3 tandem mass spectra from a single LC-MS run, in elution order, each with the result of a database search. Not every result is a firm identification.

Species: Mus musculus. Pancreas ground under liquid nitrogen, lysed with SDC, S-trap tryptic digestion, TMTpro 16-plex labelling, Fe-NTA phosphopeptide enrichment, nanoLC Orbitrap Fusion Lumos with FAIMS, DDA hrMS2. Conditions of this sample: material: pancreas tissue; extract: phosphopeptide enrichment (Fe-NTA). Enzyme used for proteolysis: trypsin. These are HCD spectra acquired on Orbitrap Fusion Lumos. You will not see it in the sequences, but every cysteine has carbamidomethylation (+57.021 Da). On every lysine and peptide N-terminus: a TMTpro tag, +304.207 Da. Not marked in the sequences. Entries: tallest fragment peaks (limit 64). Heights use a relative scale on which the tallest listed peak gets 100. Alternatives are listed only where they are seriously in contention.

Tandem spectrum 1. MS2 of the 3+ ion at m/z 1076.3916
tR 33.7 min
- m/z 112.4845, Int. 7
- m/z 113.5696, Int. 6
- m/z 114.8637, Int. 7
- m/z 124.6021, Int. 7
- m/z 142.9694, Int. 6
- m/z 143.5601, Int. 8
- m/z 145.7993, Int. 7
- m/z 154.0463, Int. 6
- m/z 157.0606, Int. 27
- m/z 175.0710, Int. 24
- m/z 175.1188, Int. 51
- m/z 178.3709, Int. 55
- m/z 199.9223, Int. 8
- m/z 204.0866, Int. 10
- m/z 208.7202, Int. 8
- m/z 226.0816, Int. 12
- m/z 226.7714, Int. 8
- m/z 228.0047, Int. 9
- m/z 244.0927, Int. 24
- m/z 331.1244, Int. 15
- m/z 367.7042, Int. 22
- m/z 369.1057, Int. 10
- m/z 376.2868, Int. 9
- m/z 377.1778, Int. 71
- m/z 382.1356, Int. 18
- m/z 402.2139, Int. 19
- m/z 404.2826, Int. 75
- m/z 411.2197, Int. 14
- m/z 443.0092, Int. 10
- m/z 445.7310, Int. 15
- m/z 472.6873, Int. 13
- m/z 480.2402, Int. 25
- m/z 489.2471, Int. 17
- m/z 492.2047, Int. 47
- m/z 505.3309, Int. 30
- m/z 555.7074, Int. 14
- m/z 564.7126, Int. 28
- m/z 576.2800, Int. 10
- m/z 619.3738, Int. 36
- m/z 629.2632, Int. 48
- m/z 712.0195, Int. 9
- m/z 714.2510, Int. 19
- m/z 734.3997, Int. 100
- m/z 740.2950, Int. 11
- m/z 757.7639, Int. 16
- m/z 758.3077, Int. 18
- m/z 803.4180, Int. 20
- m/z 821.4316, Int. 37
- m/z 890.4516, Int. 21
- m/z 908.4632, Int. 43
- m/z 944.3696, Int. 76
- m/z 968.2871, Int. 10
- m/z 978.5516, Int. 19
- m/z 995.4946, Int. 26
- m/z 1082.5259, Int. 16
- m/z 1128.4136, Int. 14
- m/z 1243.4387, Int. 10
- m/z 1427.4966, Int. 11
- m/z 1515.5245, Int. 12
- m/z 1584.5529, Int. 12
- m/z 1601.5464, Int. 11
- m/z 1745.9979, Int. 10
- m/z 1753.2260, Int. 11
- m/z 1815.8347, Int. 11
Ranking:
1. VTNDSSSSSSSSSSDS[+79.9663]DS[+79.9663]DGEEHDSDR, 0.20
2. VTNDSSSSS[+79.9663]SSSSSDSDS[+79.9663]DGEEHDSDR, 0.20
3. VTNDSSSSSSSSSS[+79.9663]DSDS[+79.9663]DGEEHDSDR, 0.15
4. VTNDSSSSSS[+79.9663]SSSSDSDS[+79.9663]DGEEHDSDR, 0.10
These differ only in where the modification sits.
Fragment annotation, assuming the first:
- m/z 112.4845, Int. 7 = none
- m/z 113.5696, Int. 6 = none
- m/z 114.8637, Int. 7 = none
- m/z 124.6021, Int. 7 = none
- m/z 142.9694, Int. 6 = none
- m/z 143.5601, Int. 8 = none
- m/z 145.7993, Int. 7 = none
- m/z 154.0463, Int. 6 = none
- m/z 157.0606, Int. 27 = int SS-H2O
- m/z 175.0710, Int. 24 = int SS
- m/z 175.1188, Int. 51 = y1
- m/z 178.3709, Int. 55 = none
- m/z 199.9223, Int. 8 = none
- m/z 204.0866, Int. 10 = none
- m/z 208.7202, Int. 8 = none
- m/z 226.0816, Int. 12 = none
- m/z 226.7714, Int. 8 = none
- m/z 228.0047, Int. 9 = none
- m/z 244.0927, Int. 24 = none
- m/z 331.1244, Int. 15 = int TND
- m/z 367.7042, Int. 22 = none
- m/z 369.1057, Int. 10 = none
- m/z 376.2868, Int. 9 = a1
- m/z 377.1778, Int. 71 = y3
- m/z 382.1356, Int. 18 = int EHD
- m/z 402.2139, Int. 19 = none
- m/z 404.2826, Int. 75 = b1
- m/z 411.2197, Int. 14 = none
- m/z 443.0092, Int. 10 = none
- m/z 445.7310, Int. 15 = none
- m/z 472.6873, Int. 13 = y8++
- m/z 480.2402, Int. 25 = none
- m/z 489.2471, Int. 17 = none
- m/z 492.2047, Int. 47 = y4
- m/z 505.3309, Int. 30 = b2
- m/z 555.7074, Int. 14 = none
- m/z 564.7126, Int. 28 = y10-H3PO4++
- m/z 576.2800, Int. 10 = none
- m/z 619.3738, Int. 36 = b3
- m/z 629.2632, Int. 48 = y5
- m/z 712.0195, Int. 9 = none
- m/z 714.2510, Int. 19 = none
- m/z 734.3997, Int. 100 = b4
- m/z 740.2950, Int. 11 = y6-H2O
- m/z 757.7639, Int. 16 = none
- m/z 758.3077, Int. 18 = y6
- m/z 803.4180, Int. 20 = b5-H2O
- m/z 821.4316, Int. 37 = b5
- m/z 890.4516, Int. 21 = b6-H2O
- m/z 908.4632, Int. 43 = b6
- m/z 944.3696, Int. 76 = y8
- m/z 968.2871, Int. 10 = none
- m/z 978.5516, Int. 19 = none
- m/z 995.4946, Int. 26 = b7
- m/z 1082.5259, Int. 16 = b8
- m/z 1128.4136, Int. 14 = y10-H3PO4
- m/z 1243.4387, Int. 10 = y11-H3PO4
- m/z 1427.4966, Int. 11 = none
- m/z 1515.5245, Int. 12 = none
- m/z 1584.5529, Int. 12 = none
- m/z 1601.5464, Int. 11 = none
- m/z 1745.9979, Int. 10 = none
- m/z 1753.2260, Int. 11 = none
- m/z 1815.8347, Int. 11 = none

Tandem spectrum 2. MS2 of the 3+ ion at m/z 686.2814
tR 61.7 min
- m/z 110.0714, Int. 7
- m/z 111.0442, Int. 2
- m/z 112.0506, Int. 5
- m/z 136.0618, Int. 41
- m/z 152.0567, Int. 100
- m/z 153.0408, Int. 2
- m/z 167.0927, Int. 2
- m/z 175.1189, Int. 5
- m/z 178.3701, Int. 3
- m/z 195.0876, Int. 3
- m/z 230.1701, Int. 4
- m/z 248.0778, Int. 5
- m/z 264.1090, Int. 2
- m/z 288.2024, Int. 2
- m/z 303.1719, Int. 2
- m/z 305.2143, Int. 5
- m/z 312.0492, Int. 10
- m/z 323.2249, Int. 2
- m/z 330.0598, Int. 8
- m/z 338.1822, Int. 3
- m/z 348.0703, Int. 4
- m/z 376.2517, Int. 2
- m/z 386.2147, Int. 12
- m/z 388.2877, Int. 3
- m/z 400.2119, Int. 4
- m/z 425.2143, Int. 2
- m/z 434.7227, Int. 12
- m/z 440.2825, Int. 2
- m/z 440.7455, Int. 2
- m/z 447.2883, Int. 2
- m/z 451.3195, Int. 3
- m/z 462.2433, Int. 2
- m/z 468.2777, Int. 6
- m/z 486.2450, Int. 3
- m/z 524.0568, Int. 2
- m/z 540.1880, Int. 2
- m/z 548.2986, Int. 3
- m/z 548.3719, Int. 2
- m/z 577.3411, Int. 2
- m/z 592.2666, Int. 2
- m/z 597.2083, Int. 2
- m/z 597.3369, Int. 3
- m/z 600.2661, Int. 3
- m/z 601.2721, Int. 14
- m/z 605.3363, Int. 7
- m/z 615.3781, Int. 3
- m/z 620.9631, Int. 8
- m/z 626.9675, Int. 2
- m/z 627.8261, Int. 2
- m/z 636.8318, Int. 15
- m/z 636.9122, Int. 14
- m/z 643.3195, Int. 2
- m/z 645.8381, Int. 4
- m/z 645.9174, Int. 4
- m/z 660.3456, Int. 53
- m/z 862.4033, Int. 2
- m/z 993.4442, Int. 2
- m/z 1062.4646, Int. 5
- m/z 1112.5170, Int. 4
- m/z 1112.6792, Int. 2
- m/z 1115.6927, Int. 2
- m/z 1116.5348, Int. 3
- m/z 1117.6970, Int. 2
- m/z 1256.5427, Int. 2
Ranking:
1. YHGHS[+79.9663]MSDPGVS[+79.9663]YR, 0.95
Fragment annotation:
- m/z 110.0714, Int. 7 = immonium H
- m/z 111.0442, Int. 2 = none
- m/z 112.0506, Int. 5 = none
- m/z 136.0618, Int. 41 = none
- m/z 152.0567, Int. 100 = none
- m/z 153.0408, Int. 2 = none
- m/z 167.0927, Int. 2 = none
- m/z 175.1189, Int. 5 = y1
- m/z 178.3701, Int. 3 = none
- m/z 195.0876, Int. 3 = none
- m/z 230.1701, Int. 4 = none
- m/z 248.0778, Int. 5 = none
- m/z 264.1090, Int. 2 = none
- m/z 288.2024, Int. 2 = none
- m/z 303.1719, Int. 2 = b2++
- m/z 305.2143, Int. 5 = intact tag
- m/z 312.0492, Int. 10 = none
- m/z 323.2249, Int. 2 = none
- m/z 330.0598, Int. 8 = none
- m/z 338.1822, Int. 3 = y2
- m/z 348.0703, Int. 4 = none
- m/z 376.2517, Int. 2 = none
- m/z 386.2147, Int. 12 = none
- m/z 388.2877, Int. 3 = none
- m/z 400.2119, Int. 4 = b4++
- m/z 425.2143, Int. 2 = none
- m/z 434.7227, Int. 12 = b5-H3PO4++
- m/z 440.2825, Int. 2 = a1
- m/z 440.7455, Int. 2 = none
- m/z 447.2883, Int. 2 = none
- m/z 451.3195, Int. 3 = none
- m/z 462.2433, Int. 2 = none
- m/z 468.2777, Int. 6 = b1
- m/z 486.2450, Int. 3 = none
- m/z 524.0568, Int. 2 = none
- m/z 540.1880, Int. 2 = none
- m/z 548.2986, Int. 3 = none
- m/z 548.3719, Int. 2 = none
- m/z 577.3411, Int. 2 = a2
- m/z 592.2666, Int. 2 = none
- m/z 597.2083, Int. 2 = none
- m/z 597.3369, Int. 3 = none
- m/z 600.2661, Int. 3 = none
- m/z 601.2721, Int. 14 = b8-H3PO4++
- m/z 605.3363, Int. 7 = b2
- m/z 615.3781, Int. 3 = none
- m/z 620.9631, Int. 8 = none
- m/z 626.9675, Int. 2 = none
- m/z 627.8261, Int. 2 = none
- m/z 636.8318, Int. 15 = none
- m/z 636.9122, Int. 14 = none
- m/z 643.3195, Int. 2 = none
- m/z 645.8381, Int. 4 = none
- m/z 645.9174, Int. 4 = none
- m/z 660.3456, Int. 53 = y6-H3PO4
- m/z 862.4033, Int. 2 = y8-H3PO4
- m/z 993.4442, Int. 2 = y9-H3PO4
- m/z 1062.4646, Int. 5 = none
- m/z 1112.5170, Int. 4 = none
- m/z 1112.6792, Int. 2 = none
- m/z 1115.6927, Int. 2 = none
- m/z 1116.5348, Int. 3 = none
- m/z 1117.6970, Int. 2 = none
- m/z 1256.5427, Int. 2 = none

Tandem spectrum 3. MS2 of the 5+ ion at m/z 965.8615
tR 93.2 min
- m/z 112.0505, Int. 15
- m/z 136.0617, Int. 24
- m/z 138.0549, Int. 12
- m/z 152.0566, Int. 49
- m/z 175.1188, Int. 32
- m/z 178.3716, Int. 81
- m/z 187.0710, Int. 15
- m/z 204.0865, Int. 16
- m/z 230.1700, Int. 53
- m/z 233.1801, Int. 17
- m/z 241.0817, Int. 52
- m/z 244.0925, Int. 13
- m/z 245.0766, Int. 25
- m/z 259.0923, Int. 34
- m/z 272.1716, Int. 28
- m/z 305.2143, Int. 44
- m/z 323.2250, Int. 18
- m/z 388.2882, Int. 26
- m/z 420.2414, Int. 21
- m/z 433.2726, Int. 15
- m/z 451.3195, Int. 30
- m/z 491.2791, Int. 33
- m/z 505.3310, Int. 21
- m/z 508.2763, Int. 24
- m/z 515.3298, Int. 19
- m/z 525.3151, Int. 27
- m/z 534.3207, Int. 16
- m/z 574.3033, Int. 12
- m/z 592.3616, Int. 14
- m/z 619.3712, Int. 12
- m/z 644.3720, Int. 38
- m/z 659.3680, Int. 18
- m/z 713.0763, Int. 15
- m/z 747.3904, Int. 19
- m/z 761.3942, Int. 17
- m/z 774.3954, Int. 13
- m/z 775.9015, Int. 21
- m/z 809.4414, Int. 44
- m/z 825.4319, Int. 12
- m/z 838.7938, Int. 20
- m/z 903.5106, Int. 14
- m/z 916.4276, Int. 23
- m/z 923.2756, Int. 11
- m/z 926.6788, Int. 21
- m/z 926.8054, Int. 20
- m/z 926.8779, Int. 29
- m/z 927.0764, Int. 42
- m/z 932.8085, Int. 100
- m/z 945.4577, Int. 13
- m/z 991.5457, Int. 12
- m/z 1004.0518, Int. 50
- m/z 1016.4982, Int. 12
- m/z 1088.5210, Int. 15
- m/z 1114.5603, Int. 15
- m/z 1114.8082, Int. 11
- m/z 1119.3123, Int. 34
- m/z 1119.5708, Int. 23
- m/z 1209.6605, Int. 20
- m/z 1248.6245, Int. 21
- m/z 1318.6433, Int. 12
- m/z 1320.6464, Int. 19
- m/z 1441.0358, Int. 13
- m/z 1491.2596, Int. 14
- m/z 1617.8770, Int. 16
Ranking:
1. QKS[+79.9663]DAEEDGVTGS[+79.9663]QDEEDSKPKAEEDEILNR, 0.45
2. QKS[+79.9663]DAEEDGVTGSQDEEDS[+79.9663]KPKAEEDEILNR, 0.30
3. QKS[+79.9663]DAEEDGVT[+79.9663]GSQDEEDSKPKAEEDEILNR, 0.15
These differ only in where the modification sits.
Fragment annotation, assuming the first:
- m/z 112.0505, Int. 15 = none
- m/z 136.0617, Int. 24 = none
- m/z 138.0549, Int. 12 = none
- m/z 152.0566, Int. 49 = none
- m/z 175.1188, Int. 32 = y1
- m/z 178.3716, Int. 81 = none
- m/z 187.0710, Int. 15 = none
- m/z 204.0865, Int. 16 = none
- m/z 230.1700, Int. 53 = none
- m/z 233.1801, Int. 17 = none
- m/z 241.0817, Int. 52 = none
- m/z 244.0925, Int. 13 = none
- m/z 245.0766, Int. 25 = none
- m/z 259.0923, Int. 34 = none
- m/z 272.1716, Int. 28 = none
- m/z 305.2143, Int. 44 = intact tag
- m/z 323.2250, Int. 18 = none
- m/z 388.2882, Int. 26 = none
- m/z 420.2414, Int. 21 = none
- m/z 433.2726, Int. 15 = b1
- m/z 451.3195, Int. 30 = none
- m/z 491.2791, Int. 33 = none
- m/z 505.3310, Int. 21 = none
- m/z 508.2763, Int. 24 = b3-NH3++
- m/z 515.3298, Int. 19 = y4
- m/z 525.3151, Int. 27 = b4-H3PO4++
- m/z 534.3207, Int. 16 = none
- m/z 574.3033, Int. 12 = b4++
- m/z 592.3616, Int. 14 = none
- m/z 619.3712, Int. 12 = none
- m/z 644.3720, Int. 38 = y5
- m/z 659.3680, Int. 18 = none
- m/z 713.0763, Int. 15 = y13+++
- m/z 747.3904, Int. 19 = b8-H3PO4++
- m/z 761.3942, Int. 17 = none
- m/z 774.3954, Int. 13 = none
- m/z 775.9015, Int. 21 = b9-H3PO4++
- m/z 809.4414, Int. 44 = y11++
- m/z 825.4319, Int. 12 = b10-H3PO4++
- m/z 838.7938, Int. 20 = none
- m/z 903.5106, Int. 14 = none
- m/z 916.4276, Int. 23 = b11-NH3++
- m/z 923.2756, Int. 11 = none
- m/z 926.6788, Int. 21 = none
- m/z 926.8054, Int. 20 = none
- m/z 926.8779, Int. 29 = none
- m/z 927.0764, Int. 42 = none
- m/z 932.8085, Int. 100 = none
- m/z 945.4577, Int. 13 = none
- m/z 991.5457, Int. 12 = none
- m/z 1004.0518, Int. 50 = none
- m/z 1016.4982, Int. 12 = none
- m/z 1088.5210, Int. 15 = y9
- m/z 1114.5603, Int. 15 = none
- m/z 1114.8082, Int. 11 = none
- m/z 1119.3123, Int. 34 = none
- m/z 1119.5708, Int. 23 = none
- m/z 1209.6605, Int. 20 = none
- m/z 1248.6245, Int. 21 = none
- m/z 1318.6433, Int. 12 = none
- m/z 1320.6464, Int. 19 = none
- m/z 1441.0358, Int. 13 = none
- m/z 1491.2596, Int. 14 = none
- m/z 1617.8770, Int. 16 = y11